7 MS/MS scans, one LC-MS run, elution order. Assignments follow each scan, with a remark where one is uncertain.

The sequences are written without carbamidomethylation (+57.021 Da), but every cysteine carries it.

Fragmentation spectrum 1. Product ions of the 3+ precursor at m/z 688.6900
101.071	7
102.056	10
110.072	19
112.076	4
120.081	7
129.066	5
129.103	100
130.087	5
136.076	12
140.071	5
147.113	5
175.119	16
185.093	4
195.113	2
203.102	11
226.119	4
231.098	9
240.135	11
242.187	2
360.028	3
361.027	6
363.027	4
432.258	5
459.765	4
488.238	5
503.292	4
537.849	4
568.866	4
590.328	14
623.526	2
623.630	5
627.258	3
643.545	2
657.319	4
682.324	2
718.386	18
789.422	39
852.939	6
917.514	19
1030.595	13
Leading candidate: TEKEESTEVLKAQSAGTVR at M+1 [90%]
Stretches of unproven order: T1-E2, E5-V9, G16-V18
Peak labels:
y1 +R 175.119
y4 +GTV 432.258
y5 +A 503.292
y6 +S 590.328
y7 +Q 718.386
y8 +A 789.422
y9 +K 917.514
y10 +L 1030.595
y16 2+ 852.939
b2 +TE 231.098
b4 +KE 488.238
a2 203.102
imm(Q) 101.071
imm(E) 102.056

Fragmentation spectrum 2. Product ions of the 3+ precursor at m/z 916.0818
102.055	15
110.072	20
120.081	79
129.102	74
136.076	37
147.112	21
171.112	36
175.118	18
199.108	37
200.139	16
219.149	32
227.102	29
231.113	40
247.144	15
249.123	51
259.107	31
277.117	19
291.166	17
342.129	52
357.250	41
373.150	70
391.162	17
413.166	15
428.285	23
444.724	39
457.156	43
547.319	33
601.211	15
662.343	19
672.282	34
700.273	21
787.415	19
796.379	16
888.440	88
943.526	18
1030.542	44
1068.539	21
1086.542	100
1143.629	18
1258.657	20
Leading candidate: EFNLDDNIPEDDSGVPTPEDAGKSGK [90%]
Stretches of unproven order: E1-F2, L4-V15, P16-T17, P18-E19, A21-K23, S24-G25
Peak labels:
y1 +K 147.112
y3 +SG 291.166
y6 +AGK 547.319
y7 +D 662.343
y9 +PE 888.440
y9 2+ 444.724
y11 +PT 1086.542
b2 +EF 277.117
b3 +N 391.162
y1-H2O 129.102
y11-H2O 1068.539
b2-H2O 259.107
b3-H2O 373.150
a1 102.055
a2 249.123
internal PT-CO 171.112
internal PT 199.108
internal PE 227.102
internal PED 342.129
internal PEDA 413.166
internal PEDD 457.156
internal PEDDSG 601.211
imm(F) 120.081

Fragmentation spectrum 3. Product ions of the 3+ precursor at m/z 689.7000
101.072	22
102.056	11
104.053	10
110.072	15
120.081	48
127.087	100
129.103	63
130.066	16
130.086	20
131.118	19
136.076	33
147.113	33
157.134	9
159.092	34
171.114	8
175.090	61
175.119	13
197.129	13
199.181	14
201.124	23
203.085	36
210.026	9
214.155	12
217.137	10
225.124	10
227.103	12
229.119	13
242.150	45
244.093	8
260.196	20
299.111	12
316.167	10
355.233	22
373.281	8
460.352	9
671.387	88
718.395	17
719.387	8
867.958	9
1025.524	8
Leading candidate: AMLQLLQ[Deamidated]DKDTYSWLLK [45%] or AMLQ[Deamidated]LLQDKDTYSWLLK [40%]
Peak labels (top candidate):
y1 +K 147.113
y2 +L 260.196
y3 +L 373.281
y8 1025.524
b2 +AM 203.085
b3 +L 316.167
y1-H2O 129.103
y1-NH3 130.086
y14-NH3 2+ 867.958
a2 175.090
internal LQL 355.233
imm(Q) 101.072
imm(M) 104.053
imm(Y) 136.076
imm(W) 159.092

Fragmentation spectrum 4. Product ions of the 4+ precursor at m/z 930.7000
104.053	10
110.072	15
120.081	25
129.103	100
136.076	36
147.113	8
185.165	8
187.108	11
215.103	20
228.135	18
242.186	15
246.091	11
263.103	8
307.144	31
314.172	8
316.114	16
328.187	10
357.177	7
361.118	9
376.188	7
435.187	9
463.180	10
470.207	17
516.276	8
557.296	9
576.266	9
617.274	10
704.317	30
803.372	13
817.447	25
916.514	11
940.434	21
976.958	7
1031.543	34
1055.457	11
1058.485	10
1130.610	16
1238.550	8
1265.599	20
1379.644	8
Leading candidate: LKAEDFIVDVINMDYGMQEKNPIDHVSFYCK at M+1 [90%]
Stretches of unproven order: L1-K2, A3-D5, F6-I7, N12-D14, G16-K20, P22-I23, V26-S27
Peak labels:
y1 +K 147.113
y2 +C 307.144
y3 +Y 470.207
y4 +F 617.274
y6 +VS 803.372
y7 +H 940.434
y8 +D 1055.457
y10 +PI 1265.599
y11 +N 1379.644
y16 2+ 976.958
y17 2+ +Y 1058.485
y20 2+ +NMD 1238.550
b2 +LK 242.186
b5 +AED 557.296
b7 +FI 817.447
b8 +V 916.514
b9 +D 1031.543
b9 2+ 516.276
b10 +V 1130.610
y1-H2O 129.103
y9-NH3 2+ 576.266
internal VS 187.108
internal VD 215.103
internal IN 228.135
internal NM 246.091
internal DF 263.103
internal VDV 314.172
internal AED 316.114
internal IVD 328.187
internal NMD 361.118
internal DFI 376.188
internal AEDF 463.180
imm(M) 104.053
imm(H) 110.072
imm(F) 120.081
imm(Y) 136.076

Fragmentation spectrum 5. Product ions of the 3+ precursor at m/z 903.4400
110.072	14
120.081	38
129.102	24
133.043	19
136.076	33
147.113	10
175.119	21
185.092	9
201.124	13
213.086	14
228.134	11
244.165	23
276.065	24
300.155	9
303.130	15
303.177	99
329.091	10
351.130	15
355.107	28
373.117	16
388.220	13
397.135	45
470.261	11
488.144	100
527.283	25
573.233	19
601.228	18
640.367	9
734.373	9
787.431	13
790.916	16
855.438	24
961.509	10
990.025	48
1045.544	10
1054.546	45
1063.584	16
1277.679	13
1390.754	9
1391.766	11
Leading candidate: [Gln->pyro-Glu]-QTCDIEGLVELLNRVQSSGAHDQR [90%]
Stretches of unproven order: Q1-T2, L8-V9, L12-D22
Peak labels:
y1 +R 175.119
y2 +Q 303.177
y13 2+ 734.373
y14 2+ +L 790.916
y15 2+ +E 855.438
y17 2+ +LV 961.509
y18 2+ +G 990.025
y19 2+ +E 1054.546
b2 +[Gln->pyro-Glu]-QT 213.086
b3 +C 373.117
b4 +D 488.144
b5 +I 601.228
y19-H2O 2+ 1045.544
b3-H2O 355.107
a2 185.092
a5 573.233
internal LN 228.134
internal CD 276.065
internal IEG 300.155
internal QSS 303.130
internal ELLN 470.261
imm(H) 110.072
imm(C(cam)) 133.043

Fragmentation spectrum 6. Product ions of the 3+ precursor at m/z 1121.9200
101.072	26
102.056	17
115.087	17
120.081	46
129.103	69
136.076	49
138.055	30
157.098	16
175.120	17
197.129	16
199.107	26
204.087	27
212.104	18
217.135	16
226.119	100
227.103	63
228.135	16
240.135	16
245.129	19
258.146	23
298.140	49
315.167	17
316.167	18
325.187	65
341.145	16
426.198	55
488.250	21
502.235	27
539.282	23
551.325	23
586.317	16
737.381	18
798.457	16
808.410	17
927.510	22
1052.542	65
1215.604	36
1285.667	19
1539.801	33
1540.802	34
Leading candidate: GVAEKTVLELMNPEAQLPQVYPFAADLYQK at M+1 [90%]
Stretches of unproven order: G1-V2, E4-T6, V7-L8, L10-N12, P13-L17, P18-V20, P22-F23, A25-D26, L27-K30
Peak labels:
y4 551.325
y6 +AD 737.381
y7 +A 808.410
y9 +PF 1052.542
y10 +Y 1215.604
y13 +PQV 1539.801
b2 +GV 157.098
b3 +A 228.135
b6 +EKT 586.317
b8 +VL 798.457
b9 +E 927.510
b12 +LMN 1285.667
y2-NH3 258.146
a2 129.103
internal PEA 298.140
internal PFA 316.167
internal PQV 325.187
internal NPE 341.145
internal PEAQ 426.198
internal PQVY 488.250
internal PEAQL 539.282
imm(Q) 101.072
imm(E) 102.056
imm(F) 120.081
imm(Y) 136.076
y13 isotope 1540.802

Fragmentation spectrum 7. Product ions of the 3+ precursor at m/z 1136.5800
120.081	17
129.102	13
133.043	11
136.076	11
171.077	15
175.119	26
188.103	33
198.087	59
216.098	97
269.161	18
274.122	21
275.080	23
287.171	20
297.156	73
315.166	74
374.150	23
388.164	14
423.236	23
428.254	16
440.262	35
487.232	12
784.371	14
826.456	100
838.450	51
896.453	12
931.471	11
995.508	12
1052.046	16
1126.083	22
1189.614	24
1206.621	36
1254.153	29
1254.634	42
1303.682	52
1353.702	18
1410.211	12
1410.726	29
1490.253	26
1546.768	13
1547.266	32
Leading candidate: NTVLCNVVEQFLQADLAREPPADVWTPPAR at M+1 [90%]
Stretches of unproven order: N1-T2, N6-V7, Q10-F11, A14-D15, L16-E19, P20-D23, V24-T26, P27-A29
Peak labels:
y1 +R 175.119
y4 +PPA 440.262
y7 +VWT 826.456
y11 1206.621
y15 2+ 838.450
y17 2+ +AD 931.471
y18 2+ +Q 995.508
y19 2+ +L 1052.046
y21 2+ +QF 1189.614
y22 2+ +E 1254.153
y23 2+ +V 1303.682
y25 2+ +NV 1410.211
y26 2+ +C 1490.253
y27 2+ +L 1546.768
b2 +NT 216.098
b3 +V 315.166
b4 +L 428.254
y4-NH3 423.236
b2-H2O 198.087
b3-H2O 297.156
b7-NH3 784.371
a2 188.103
a3 287.171
internal LC 274.122
internal CN 275.080
internal CNV 374.150
internal LCN 388.164
internal VLCN 487.232
imm(F) 120.081
imm(C(cam)) 133.043
y27 2+ isotope 1547.266

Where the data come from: The biological material was derived from Homo sapiens. Experimental condition: material: peripheral blood mononuclear cells; treatment: untreated control; extract: cytoplasmic proteins; method: LC-MS/MS, Q Exactive. Digestion enzyme: trypsin. Fragmentation = HCD.